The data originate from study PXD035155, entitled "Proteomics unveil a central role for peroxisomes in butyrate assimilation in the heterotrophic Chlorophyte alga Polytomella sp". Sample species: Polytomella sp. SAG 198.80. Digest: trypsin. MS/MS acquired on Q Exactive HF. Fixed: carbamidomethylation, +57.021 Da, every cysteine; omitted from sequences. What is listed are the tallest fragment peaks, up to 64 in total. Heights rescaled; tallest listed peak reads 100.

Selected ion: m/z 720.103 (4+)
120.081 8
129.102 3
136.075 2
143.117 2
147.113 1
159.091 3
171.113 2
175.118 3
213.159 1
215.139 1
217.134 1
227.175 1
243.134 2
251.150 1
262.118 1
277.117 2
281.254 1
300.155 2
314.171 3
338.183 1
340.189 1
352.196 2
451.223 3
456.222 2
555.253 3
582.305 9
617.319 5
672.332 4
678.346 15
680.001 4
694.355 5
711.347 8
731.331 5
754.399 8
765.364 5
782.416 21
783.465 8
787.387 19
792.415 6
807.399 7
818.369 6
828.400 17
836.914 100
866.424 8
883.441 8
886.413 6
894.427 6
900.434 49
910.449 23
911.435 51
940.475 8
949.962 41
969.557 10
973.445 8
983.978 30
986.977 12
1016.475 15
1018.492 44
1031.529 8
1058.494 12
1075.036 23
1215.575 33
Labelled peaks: 175.12 = y1; 451.22 = y3; 678.35 = y5; 807.40 = y6; 836.91 = y14++; 910.45 = y15++; 983.98 = y16++; 911.44 = b7; 456.22 = b7++; 1058.49 = b8; 828.40 = y14-NH3++; 617.32 = b5-H2O; 765.36 = b6-NH3; 883.44 = a7; 277.12 = internal FE; 120.08 = imm. F
Potential peptides: {"RPFFSFEFFPPRTEEGVENLFER": 0.90}
Mods: none
Chemical formula: C136H189N33O37
Calculated mass: 2876.3922 Da
Explained intensity: 41%
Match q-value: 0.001
Precursor neutral mass: 2876.383 Da
Order taken from the database: R1-E7, P10-V17, N19-L20, F21-E22